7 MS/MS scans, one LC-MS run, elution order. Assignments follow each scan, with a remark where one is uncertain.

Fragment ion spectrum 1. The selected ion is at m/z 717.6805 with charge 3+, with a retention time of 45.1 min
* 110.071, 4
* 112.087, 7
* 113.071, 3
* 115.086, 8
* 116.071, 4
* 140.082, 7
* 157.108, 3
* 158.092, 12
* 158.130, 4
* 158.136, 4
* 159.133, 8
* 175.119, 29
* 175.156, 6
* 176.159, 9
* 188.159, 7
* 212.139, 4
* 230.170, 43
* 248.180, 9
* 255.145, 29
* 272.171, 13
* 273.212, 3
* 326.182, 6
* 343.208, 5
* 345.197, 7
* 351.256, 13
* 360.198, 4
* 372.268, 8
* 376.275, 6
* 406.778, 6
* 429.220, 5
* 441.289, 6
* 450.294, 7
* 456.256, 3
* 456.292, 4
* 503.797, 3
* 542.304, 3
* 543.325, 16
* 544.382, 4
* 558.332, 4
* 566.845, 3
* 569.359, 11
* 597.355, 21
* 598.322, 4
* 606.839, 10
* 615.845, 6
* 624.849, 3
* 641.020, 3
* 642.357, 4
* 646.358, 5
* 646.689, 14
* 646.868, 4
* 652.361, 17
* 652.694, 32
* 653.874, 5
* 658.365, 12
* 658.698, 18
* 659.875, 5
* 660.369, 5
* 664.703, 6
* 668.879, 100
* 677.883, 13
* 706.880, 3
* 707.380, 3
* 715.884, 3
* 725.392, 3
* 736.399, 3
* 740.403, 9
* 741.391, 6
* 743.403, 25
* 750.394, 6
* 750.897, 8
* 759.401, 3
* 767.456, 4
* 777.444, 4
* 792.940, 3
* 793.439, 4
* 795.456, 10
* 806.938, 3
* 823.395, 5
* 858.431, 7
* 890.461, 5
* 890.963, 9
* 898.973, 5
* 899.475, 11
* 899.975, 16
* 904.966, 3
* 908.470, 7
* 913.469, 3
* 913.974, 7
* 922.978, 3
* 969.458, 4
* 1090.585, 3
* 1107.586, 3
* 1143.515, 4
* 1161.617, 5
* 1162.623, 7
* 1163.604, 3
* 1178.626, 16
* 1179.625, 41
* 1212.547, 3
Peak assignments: Imm-R-NH3 = 112.087 | y1-H2O+ = 157.108 | y1-NH3+ = 158.092 | y1+ = 175.119 | intact tag = 230.170 | y2-NH3+ = 255.145 | y2+ = 272.171 | y3-NH3+ = 326.182 | y3+ = 343.208 | b2++ = 372.268 | b3-H3PO4++ = 406.778 | b4-H3PO4++ = 450.294 | y4+ = 456.292 | y5+ = 543.325 | y7-H2O+ = 725.392 | y7+ = 743.403 | y8+ = 858.431 | y9-H2O+ = 969.458 | y11-H3PO4+ = 1143.515
Peptide matches: {"(tmt)-K(tmt)RS(ph)SS(ph)EDAESLAPR": "85%", "(tmt)-K(tmt)RSS(ph)S(ph)EDAESLAPR": "5%"}

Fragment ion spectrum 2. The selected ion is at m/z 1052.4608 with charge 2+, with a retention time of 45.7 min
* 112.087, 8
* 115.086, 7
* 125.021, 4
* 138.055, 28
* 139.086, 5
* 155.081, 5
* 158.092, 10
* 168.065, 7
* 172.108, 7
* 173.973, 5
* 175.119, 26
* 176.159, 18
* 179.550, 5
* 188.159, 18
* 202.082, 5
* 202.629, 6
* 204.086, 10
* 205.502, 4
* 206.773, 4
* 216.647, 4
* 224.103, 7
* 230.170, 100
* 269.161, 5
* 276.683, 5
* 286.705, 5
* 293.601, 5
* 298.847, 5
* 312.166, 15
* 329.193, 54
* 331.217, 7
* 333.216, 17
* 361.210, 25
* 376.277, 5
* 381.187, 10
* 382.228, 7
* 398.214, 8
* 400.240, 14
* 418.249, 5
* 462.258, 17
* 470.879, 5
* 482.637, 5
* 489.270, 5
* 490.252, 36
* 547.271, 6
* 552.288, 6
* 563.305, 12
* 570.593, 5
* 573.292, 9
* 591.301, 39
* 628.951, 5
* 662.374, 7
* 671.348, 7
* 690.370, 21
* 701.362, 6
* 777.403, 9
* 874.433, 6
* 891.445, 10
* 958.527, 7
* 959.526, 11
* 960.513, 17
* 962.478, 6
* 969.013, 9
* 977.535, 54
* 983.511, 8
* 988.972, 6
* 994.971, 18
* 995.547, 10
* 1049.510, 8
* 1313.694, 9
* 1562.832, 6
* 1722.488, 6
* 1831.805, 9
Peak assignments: Imm-R-NH3 = 112.087 | y1-NH3+ = 158.092 | y1+ = 175.119 | intact tag = 230.170 | y3-NH3+ = 312.166 | y3+ = 329.193 | a1+ = 333.216 | b1+ = 361.210 | y4-H3PO4+ = 398.214 | a2+ = 462.258 | b2+ = 490.252 | a3+ = 563.305 | b3-H2O+ = 573.292 | b3+ = 591.301 | a4+ = 662.374 | b4+ = 690.370 | b5+ = 777.403 | b6+ = 891.445 | b7+ = 962.478 | b8+ = 1049.510
Peptide matches: {"(tmt)-METVSNASSSSNPSS(ph)PGR": "90%"}

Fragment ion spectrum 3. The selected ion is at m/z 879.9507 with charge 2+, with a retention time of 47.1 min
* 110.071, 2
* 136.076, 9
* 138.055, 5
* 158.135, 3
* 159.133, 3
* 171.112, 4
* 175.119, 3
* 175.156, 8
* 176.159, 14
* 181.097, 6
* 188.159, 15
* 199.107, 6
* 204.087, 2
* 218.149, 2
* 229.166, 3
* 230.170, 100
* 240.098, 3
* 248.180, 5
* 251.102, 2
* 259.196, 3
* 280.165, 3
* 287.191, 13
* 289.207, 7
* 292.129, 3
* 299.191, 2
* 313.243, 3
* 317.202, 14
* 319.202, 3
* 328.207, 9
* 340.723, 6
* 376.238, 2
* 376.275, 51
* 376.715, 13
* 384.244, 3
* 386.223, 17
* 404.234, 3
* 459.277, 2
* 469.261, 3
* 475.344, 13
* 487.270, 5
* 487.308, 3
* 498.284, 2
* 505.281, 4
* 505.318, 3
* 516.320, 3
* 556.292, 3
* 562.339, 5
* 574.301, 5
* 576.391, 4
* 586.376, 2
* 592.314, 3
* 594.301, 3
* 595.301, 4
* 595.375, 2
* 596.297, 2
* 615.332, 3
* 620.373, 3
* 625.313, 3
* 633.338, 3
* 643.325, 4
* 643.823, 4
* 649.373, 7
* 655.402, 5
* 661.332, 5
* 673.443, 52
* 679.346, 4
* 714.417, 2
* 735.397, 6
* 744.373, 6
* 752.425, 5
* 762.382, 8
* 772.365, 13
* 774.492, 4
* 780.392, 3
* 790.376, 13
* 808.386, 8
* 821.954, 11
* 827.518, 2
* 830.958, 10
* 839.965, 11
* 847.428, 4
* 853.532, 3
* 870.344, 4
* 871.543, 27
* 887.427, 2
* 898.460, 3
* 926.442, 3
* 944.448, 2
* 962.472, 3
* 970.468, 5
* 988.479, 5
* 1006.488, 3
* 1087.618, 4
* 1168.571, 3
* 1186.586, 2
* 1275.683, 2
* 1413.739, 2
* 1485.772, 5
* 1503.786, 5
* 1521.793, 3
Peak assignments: intact tag = 230.170 | a1+ = 289.207 | b1+ = 317.202 | a2+ = 376.238 | y1+ = 376.275 | b2-H2O+ = 386.223 | b2+ = 404.234 | y2+ = 475.344 | b3-H2O+ = 487.270 | b3+ = 505.281 | b4-H3PO4+ = 574.301 | y3+ = 576.391 | b5-H3PO4+ = 661.332 | y4+ = 673.443 | y5+ = 774.492 | b6-H3PO4+ = 790.376 | p-H3PO4++ = 830.958 | y6-H2O+ = 853.532 | b6-H2O+ = 870.344 | y6+ = 871.543 | b7-H3PO4+ = 887.427 | b8-H3PO4+ = 988.479 | y8+ = 1087.618 | b10-H3PO4+ = 1186.586
Peptide matches: {"(tmt)-SSTS(ph)SEPTPTVK(tmt)": "65%", "(tmt)-SSTSS(ph)EPTPTVK(tmt)": "30%"}

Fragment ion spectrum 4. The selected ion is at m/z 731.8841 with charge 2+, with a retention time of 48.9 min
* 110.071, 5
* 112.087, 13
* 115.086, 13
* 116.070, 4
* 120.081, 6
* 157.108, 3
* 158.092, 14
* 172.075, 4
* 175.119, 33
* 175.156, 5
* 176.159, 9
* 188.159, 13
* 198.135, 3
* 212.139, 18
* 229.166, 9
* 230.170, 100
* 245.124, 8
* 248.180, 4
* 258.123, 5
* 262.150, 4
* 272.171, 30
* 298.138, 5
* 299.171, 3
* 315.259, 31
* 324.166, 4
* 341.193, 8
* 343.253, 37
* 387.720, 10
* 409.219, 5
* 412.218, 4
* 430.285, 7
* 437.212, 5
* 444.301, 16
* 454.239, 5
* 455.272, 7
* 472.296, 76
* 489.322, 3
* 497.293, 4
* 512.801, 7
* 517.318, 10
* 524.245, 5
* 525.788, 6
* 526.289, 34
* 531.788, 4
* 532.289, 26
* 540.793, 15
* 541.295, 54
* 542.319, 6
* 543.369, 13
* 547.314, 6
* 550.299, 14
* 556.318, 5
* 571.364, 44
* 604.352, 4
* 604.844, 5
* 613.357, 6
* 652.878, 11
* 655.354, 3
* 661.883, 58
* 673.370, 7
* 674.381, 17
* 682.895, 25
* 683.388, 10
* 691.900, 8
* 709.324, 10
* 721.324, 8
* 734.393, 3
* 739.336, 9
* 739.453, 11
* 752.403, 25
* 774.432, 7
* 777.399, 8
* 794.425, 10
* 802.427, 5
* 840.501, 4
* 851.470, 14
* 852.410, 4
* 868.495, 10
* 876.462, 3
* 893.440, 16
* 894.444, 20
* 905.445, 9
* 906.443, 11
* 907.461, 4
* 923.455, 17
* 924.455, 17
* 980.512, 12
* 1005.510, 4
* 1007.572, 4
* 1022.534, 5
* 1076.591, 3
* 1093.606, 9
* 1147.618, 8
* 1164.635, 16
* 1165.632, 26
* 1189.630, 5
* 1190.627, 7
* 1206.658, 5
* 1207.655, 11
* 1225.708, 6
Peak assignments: Imm-R-NH3 = 112.087 | y1-H2O+ = 157.108 | y1-NH3+ = 158.092 | y1+ = 175.119 | intact tag = 230.170 | y2+ = 272.171 | internal PAE = 298.138 | a1+ = 315.259 | y3-H3PO4+ = 341.193 | b1+ = 343.253 | a2+ = 444.301 | internal PAER = 454.239 | b2+ = 472.296 | y4-H3PO4+ = 497.293 | b7++ = 512.801 | a3+ = 543.369 | b8-H3PO4++ = 547.314 | b3+ = 571.364 | p-H3PO4++ = 682.895 | b5+ = 739.453 | y7-H3PO4+ = 794.425 | a6+ = 840.501 | b6+ = 868.495 | b7-NH3+ = 1007.572 | y9-H3PO4+ = 1022.534
Peptide matches: {"(tmt)-LEVPAERS(ph)PR": "99%"}

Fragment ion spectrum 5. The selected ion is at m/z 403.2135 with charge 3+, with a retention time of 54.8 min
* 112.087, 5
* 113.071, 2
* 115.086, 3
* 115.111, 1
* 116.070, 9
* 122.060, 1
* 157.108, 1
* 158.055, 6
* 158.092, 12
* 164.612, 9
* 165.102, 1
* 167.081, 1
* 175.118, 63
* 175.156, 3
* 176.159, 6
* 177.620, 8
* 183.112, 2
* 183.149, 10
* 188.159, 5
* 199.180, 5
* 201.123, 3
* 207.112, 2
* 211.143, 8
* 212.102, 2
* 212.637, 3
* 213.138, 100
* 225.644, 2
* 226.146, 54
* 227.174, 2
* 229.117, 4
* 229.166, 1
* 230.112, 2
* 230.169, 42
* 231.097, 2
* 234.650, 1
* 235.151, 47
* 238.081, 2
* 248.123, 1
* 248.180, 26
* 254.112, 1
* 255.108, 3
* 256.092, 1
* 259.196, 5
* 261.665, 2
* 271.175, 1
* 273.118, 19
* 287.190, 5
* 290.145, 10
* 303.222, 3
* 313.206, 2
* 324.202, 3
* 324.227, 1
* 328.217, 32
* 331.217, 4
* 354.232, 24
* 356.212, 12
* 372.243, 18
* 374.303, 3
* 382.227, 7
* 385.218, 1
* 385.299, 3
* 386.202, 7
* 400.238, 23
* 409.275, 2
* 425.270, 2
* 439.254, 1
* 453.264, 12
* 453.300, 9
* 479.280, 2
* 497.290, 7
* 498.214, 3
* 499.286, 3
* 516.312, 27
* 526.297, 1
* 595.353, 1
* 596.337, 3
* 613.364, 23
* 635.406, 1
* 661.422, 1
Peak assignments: Imm-R-NH3 = 112.087 | y1-H2O+ = 157.108 | y1-NH3+ = 158.092 | y1+ = 175.118 | intact tag = 230.169 | y2-NH3+ = 273.118 | y2+ = 290.145 | a1+ = 303.222 | internal PLL = 324.227 | b1+ = 331.217 | y3-H2O+ = 385.218 | y3-NH3+ = 386.202 | b2-H3PO4+ = 400.238 | internal PLLD = 439.254 | b3-H3PO4+ = 497.290 | b2+ = 498.214 | y4-NH3+ = 499.286 | y4+ = 516.312 | y5-H2O+ = 595.353 | y5-NH3+ = 596.337 | y5+ = 613.364
Peptide matches: {"(tmt)-TS(ph)PPLLDR": "98%"}

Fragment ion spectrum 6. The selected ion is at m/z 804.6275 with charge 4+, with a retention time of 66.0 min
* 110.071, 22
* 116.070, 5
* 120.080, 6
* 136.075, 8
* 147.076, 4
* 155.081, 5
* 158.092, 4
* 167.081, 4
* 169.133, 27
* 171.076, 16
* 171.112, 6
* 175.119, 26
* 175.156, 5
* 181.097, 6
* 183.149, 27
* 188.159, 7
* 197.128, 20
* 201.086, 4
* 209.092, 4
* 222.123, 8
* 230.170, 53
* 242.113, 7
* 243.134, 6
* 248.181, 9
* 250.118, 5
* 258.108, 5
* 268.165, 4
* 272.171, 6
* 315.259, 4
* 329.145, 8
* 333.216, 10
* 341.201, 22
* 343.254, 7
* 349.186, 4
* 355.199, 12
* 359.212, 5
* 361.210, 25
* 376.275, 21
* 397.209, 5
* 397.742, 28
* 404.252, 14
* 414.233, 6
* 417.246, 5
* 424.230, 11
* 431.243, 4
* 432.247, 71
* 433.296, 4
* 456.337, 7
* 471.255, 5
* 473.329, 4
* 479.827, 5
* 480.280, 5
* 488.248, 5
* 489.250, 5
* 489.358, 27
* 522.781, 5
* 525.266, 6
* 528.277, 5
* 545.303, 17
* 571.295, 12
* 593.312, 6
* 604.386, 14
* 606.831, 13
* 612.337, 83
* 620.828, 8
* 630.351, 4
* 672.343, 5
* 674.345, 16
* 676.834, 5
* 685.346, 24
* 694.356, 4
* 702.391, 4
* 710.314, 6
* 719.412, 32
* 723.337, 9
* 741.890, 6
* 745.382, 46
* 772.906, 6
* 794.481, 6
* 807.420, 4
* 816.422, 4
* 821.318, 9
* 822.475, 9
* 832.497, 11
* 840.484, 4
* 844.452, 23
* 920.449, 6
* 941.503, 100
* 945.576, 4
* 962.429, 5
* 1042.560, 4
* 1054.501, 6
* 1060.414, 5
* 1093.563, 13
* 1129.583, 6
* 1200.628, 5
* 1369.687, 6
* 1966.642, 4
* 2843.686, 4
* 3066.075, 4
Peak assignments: y1-NH3+ = 158.092 | internal PV-CO = 169.133 | internal VA = 171.112 | y1+ = 175.119 | internal PV = 197.128 | internal AE = 201.086 | intact tag = 230.170 | internal IE = 243.134 | internal EQ = 258.108 | internal PVA = 268.165 | internal AEQ = 329.145 | a1+ = 333.216 | b1+ = 361.210 | internal PVAE = 397.209 | a2+ = 404.252 | b2-H2O+ = 414.233 | y3+ = 417.246 | b2+ = 432.247 | y8++ = 471.255 | internal PVAEQ = 525.266 | y4-NH3+ = 528.277 | y4+ = 545.303 | b4-H3PO4+ = 612.337 | b10-H3PO4++ = 672.343 | y5+ = 674.345 | b4+ = 710.314 | y6+ = 745.382 | b6-H3PO4+ = 822.475 | y7+ = 844.452 | b6+ = 920.449 | y8+ = 941.503 | y9+ = 1042.560 | y10+ = 1129.583 | y11+ = 1200.628
Peptide matches: {"(tmt)-MAPT(ph)PIPTRS(ph)PSDSSTASTPVAEQIER": "75%", "(tmt)-MAPT(ph)PIPT(ph)RSPSDSSTASTPVAEQIER": "15%"}

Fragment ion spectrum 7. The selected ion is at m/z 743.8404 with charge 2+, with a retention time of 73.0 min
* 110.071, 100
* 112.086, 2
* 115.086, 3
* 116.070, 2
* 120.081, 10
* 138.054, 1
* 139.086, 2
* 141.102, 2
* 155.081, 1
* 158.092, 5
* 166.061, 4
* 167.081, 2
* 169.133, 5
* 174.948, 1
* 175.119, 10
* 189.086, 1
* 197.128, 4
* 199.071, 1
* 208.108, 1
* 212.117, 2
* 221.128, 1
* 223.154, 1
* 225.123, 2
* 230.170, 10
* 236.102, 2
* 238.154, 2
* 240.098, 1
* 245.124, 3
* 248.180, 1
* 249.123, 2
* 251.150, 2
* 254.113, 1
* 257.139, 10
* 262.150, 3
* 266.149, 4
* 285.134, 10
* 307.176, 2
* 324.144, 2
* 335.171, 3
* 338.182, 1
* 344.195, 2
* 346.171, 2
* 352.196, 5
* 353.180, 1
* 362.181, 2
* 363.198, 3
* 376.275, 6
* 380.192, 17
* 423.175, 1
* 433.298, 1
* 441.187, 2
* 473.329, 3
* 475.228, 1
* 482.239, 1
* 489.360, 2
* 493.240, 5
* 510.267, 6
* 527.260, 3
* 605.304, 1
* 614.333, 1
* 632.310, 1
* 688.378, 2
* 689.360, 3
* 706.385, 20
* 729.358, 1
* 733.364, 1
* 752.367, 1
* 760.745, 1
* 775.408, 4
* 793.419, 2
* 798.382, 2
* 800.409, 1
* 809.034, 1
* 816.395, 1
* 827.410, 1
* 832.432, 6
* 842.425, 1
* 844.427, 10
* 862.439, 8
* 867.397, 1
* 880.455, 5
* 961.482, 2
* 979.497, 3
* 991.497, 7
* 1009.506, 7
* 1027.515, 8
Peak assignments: Imm-H = 110.071 | Imm-R-NH3 = 112.086 | Imm-F = 120.081 | y1-NH3+ = 158.092 | internal PV-CO = 169.133 | y1+ = 175.119 | internal TS = 189.086 | internal PV = 197.128 | internal FT-CO = 221.128 | internal IH-CO = 223.154 | b2-H2O+ = 225.123 | y2-NH3+ = 245.124 | internal FT = 249.123 | internal IH = 251.150 | internal HF-CO = 257.139 | y2+ = 262.150 | internal HF = 285.134 | internal PVF = 344.195 | y3-NH3+ = 346.171 | a3+ = 352.196 | b3-H2O+ = 362.181 | y3+ = 363.198 | b3+ = 380.192 | y4-NH3+ = 493.240 | y4+ = 510.267 | b4+ = 527.260 | y6-H2O+ = 688.378 | y6-NH3+ = 689.360 | y6+ = 706.385 | y7-H2O+ = 775.408 | y7+ = 793.419 | y8-H3PO4+ = 862.439 | y9-H3PO4+ = 1009.506
Peptide matches: {"(ac)-SIHFS(ph)SPVFTSR": "50%", "(ac)-SIHFSS(ph)PVFTSR": "50%"}

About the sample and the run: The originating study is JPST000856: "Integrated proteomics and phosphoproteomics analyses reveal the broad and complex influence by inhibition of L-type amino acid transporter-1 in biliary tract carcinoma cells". The specimen is from Homo sapiens. Experimental condition: strain: KKU-100; material: biliary tract cancer cells; extract: IMAC phosphopeptide enrichment. Proteolysis: trypsin. Mass spectrometer: Q Exactive.